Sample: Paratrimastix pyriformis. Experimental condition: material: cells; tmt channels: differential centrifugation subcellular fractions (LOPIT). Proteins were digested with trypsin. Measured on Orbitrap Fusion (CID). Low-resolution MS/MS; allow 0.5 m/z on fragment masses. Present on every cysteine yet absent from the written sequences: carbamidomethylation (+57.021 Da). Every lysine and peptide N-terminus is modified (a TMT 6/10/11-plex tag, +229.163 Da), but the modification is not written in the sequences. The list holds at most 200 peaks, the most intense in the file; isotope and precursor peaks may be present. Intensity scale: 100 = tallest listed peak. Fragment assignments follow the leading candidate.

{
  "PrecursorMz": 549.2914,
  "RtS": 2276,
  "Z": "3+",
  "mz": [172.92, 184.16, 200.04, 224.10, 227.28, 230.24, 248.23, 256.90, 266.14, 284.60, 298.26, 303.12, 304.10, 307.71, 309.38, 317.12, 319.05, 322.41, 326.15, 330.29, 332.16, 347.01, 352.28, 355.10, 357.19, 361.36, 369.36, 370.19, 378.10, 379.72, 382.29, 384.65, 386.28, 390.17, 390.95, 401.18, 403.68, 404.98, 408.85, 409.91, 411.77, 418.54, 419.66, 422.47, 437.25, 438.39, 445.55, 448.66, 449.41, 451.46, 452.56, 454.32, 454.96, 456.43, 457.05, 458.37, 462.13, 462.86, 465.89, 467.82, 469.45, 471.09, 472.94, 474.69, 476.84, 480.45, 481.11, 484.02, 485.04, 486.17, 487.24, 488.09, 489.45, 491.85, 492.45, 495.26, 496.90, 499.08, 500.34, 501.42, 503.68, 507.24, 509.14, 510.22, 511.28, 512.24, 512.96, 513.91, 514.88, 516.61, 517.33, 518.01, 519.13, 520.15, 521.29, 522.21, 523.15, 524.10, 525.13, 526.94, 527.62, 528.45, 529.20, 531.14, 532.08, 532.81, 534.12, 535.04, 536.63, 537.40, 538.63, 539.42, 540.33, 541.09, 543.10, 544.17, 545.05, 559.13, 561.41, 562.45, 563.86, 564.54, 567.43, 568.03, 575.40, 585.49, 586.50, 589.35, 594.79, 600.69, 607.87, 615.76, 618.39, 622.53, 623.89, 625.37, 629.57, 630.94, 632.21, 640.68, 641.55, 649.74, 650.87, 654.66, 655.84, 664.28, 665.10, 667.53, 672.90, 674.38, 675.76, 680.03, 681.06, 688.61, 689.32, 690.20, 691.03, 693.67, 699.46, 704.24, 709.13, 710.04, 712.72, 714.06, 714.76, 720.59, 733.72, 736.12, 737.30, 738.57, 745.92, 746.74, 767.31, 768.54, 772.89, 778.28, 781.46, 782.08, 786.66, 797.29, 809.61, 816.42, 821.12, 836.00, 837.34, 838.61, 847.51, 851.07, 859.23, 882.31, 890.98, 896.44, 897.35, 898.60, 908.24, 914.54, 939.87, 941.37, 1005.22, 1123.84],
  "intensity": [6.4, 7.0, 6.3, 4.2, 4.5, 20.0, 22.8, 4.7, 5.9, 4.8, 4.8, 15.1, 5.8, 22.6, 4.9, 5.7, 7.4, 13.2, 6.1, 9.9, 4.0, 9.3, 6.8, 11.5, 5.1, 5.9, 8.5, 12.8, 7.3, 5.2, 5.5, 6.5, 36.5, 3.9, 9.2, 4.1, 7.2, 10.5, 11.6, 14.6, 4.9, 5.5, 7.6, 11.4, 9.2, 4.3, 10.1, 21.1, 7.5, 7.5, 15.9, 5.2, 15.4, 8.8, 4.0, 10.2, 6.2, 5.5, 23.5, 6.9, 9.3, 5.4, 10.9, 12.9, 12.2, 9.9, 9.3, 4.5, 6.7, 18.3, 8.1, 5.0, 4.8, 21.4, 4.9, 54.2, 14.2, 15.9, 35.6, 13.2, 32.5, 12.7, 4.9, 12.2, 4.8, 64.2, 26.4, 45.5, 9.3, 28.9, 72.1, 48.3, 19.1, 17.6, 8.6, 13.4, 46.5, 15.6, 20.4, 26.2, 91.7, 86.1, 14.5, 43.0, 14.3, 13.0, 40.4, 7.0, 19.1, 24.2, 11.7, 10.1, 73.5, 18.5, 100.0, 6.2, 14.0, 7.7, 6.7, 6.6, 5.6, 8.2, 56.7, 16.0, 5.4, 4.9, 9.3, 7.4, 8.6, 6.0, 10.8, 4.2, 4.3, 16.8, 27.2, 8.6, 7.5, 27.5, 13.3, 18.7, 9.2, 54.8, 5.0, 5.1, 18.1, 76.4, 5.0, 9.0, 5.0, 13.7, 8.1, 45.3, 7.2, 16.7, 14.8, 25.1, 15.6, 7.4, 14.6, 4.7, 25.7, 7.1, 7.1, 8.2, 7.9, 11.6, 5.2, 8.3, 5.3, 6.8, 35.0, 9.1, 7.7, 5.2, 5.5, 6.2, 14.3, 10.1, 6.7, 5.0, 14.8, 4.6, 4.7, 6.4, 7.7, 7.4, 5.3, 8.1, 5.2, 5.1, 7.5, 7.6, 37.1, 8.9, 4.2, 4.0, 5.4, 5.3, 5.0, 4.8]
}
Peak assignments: 386.28 = y(3), 523.15 = y(4), 355.10 = y(6)++, 837.34 = y(7), 454.96 = y(8)++, 568.03 = y(10)++, 512.24 = b(3), 469.45 = b(7)++, 512.96 = b(8)++, 630.94 = b(10)++, 495.26 = b(3)-NH3, 503.68 = b(8)-H2O++, 524.10 = y(4) iso1
Top candidate: GPQPEAQSVHPNR
Match confidence: 99%
Calculated monoisotopic mass: 1644.8535 Da; Precursor mass error: -0.7 ppm; Matched intensity: 12%; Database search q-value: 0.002; Organism: Paratrimastix pyriformis; Neutral mass: 1644.852 Da; Order not fixed by the main ion series: G1-Q3, P4-E5, P11-R13